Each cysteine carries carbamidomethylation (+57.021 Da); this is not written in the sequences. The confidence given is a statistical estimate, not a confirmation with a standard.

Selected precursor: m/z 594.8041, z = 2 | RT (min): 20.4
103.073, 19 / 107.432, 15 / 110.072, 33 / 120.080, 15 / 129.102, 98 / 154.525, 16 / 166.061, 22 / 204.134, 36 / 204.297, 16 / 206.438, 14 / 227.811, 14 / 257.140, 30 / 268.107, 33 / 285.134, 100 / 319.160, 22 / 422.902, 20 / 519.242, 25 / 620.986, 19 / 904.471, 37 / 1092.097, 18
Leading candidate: FHGTVKAEN[Deamidated]GK [90%]
Formula: C52H81N15O17
Calculated monoisotopic mass: 1187.5935 Da
Source protein: Glyceraldehyde-3-phosphate dehydrogenase (GAPDH, P04406)
Neutral mass: 1187.594 Da
Assignments: y2 = 204.134, y3 = 319.160, y5 = 519.242, y9 = 904.471, b2 = 285.134, y1-H2O = 129.102, a2 = 257.140, H immonium = 110.072, F immonium = 120.080

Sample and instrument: Sample: Homo sapiens. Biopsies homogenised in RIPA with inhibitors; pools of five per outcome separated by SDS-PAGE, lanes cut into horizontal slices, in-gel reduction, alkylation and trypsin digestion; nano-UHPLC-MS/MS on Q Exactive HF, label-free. Conditions of this sample: run type: fraction series; material: kidney cortex biopsy, pooled; fraction: gel slice 16. Proteins were subjected to digestion with trypsin. Mass spectrometer: Q Exactive HF.